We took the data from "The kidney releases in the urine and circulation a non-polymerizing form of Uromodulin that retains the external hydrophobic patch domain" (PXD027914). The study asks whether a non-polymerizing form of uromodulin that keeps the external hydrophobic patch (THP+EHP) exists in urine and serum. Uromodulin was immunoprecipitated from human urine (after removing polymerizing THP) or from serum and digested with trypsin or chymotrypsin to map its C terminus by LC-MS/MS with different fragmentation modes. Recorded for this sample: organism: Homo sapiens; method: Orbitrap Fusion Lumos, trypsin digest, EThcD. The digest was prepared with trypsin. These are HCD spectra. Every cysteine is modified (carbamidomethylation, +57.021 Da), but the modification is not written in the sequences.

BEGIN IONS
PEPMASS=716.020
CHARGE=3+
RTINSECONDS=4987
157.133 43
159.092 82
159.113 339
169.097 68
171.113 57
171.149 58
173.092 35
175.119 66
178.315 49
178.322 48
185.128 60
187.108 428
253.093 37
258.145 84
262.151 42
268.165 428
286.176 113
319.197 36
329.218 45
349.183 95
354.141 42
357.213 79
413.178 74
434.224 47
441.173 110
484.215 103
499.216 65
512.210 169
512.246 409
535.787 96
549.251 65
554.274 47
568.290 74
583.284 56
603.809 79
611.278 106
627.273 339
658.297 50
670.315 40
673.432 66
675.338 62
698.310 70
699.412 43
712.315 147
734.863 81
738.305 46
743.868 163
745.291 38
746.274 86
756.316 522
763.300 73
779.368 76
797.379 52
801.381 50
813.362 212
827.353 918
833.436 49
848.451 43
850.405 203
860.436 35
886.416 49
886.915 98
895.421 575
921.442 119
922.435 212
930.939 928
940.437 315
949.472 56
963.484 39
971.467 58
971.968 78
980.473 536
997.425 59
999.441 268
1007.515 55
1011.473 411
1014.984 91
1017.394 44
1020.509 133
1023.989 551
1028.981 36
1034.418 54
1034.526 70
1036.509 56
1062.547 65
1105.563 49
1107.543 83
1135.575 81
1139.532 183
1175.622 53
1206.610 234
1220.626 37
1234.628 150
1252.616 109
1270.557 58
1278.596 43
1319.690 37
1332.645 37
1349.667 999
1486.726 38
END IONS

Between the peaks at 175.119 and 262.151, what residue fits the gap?
Here the gap is 87.032, a match for serine (S) with its residue mass of 87.032.

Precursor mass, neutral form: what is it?
(m/z − 1.00728) × 3 = 2145.038 Da.

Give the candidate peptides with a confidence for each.
VSVASTDHPLQALAEDYSSR - almost certain

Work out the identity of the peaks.
175.12  y1
262.15  y2
349.18  y3
512.25  y4
627.27  y5
756.32  y6
827.35  y7
940.44  y8
1011.47  y9
1139.53  y10
1252.62  y11
1349.67  y12
675.34  y12^2
1486.73  y13
743.87  y13^2
801.38  y14^2
895.42  y16^2
930.94  y17^2
980.47  y18^2
1023.99  y19^2
187.11  b2
286.18  b3
357.21  b4
797.38  b8
1007.52  b10
1135.58  b11
568.29  b11^2
1206.61  b12
603.81  b12^2
1319.69  b13
738.31  y6-H2O
1332.65  y12-NH3
734.86  y13-H2O^2
886.42  y16-H2O^2
886.92  y16-NH3^2
971.47  y18-H2O^2
971.97  y18-NH3^2
1014.98  y19-H2O^2
169.10  b2-H2O
268.17  b3-H2O
779.37  b8-H2O
159.11  a2
329.22  a4
157.13  internal-AL-CO
171.11  internal-VA
185.13  internal-AL
253.09  internal-DH
258.15  internal-SVA
354.14  internal-TDH
441.17  internal-STDH

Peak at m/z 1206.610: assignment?
m/z 1206.610 is labelled b12, which refers to the first 12 residues (VSVASTDHPLQA), charge 1+.

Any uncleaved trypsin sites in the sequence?
Missed cleavages: none.

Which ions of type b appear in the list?
b2, b3, b4, b8, b10, b11, b12 and b13.

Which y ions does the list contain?
y1, y2, y3, y4, y5, y6, y7, y8, y9, y10, y11, y12, y13, y14, y16, y17, y18 and y19.